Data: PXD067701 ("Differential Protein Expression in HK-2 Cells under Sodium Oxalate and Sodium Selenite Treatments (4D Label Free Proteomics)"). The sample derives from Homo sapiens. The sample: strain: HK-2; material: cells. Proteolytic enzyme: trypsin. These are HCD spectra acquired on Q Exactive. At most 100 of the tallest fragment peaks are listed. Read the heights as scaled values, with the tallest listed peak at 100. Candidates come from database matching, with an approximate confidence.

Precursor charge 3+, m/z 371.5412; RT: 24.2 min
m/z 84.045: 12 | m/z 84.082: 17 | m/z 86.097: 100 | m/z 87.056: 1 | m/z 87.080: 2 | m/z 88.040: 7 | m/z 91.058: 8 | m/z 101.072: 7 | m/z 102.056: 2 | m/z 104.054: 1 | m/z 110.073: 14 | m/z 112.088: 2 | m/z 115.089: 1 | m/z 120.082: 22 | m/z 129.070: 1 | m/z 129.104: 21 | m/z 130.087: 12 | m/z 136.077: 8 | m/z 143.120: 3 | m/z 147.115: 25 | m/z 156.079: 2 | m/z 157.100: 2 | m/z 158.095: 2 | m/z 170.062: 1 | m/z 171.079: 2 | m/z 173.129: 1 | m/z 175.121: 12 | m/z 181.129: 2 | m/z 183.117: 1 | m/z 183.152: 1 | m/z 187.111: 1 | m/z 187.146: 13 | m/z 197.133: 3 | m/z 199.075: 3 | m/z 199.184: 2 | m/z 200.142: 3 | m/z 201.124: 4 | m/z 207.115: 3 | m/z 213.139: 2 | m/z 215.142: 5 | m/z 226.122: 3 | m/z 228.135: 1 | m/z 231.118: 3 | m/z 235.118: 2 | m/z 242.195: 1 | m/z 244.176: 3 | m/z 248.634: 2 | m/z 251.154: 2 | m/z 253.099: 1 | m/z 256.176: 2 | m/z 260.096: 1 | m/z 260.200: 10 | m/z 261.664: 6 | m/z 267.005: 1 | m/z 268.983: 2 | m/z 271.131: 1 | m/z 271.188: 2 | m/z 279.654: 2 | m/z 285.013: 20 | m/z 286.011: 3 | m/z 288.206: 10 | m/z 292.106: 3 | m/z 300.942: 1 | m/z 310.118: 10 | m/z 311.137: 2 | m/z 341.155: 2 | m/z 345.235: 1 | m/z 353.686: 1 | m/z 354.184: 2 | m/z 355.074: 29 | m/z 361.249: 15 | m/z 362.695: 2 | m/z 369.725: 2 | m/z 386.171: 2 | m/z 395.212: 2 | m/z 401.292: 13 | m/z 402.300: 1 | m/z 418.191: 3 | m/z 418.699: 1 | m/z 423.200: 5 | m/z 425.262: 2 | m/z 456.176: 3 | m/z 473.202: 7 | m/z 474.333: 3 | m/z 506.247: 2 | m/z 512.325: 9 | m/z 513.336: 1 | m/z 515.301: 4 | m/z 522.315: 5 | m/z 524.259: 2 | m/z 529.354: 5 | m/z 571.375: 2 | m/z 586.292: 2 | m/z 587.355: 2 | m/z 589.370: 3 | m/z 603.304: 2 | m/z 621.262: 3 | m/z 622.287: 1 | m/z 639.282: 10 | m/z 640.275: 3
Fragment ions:
- imm. L/I, 86.097
- y1, 147.115
- y1-18, 129.104
- imm. K-17, 84.082
- y3, 361.249
- imm. H, 110.073
- y1-17, 130.087
- b6, 639.282
- b3, 310.118
- y2, 260.200
- imm. D, 88.040
- b4, 423.200
- b3-18, 292.106
- y4, 474.333
- b5-18, 506.247
- b5, 524.259
- b6-18^2+, 311.137
- a4, 395.212
- y3^2+, 181.129
Proposed peptide: GDHLTDITLK (confidence 99%)
Mods: none
Precursor error: +12.9 ppm
Backbone bonds with an ion: 7 of 9
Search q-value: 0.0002
Protein match: Lysine--tRNA ligase (KARS1, Q15046)
Residues: 118-127
Protein's organism: Homo sapiens
Observed mass: 1111.602 Da
Termini: one end was not made by the enzyme
Order taken from the database: G1-H3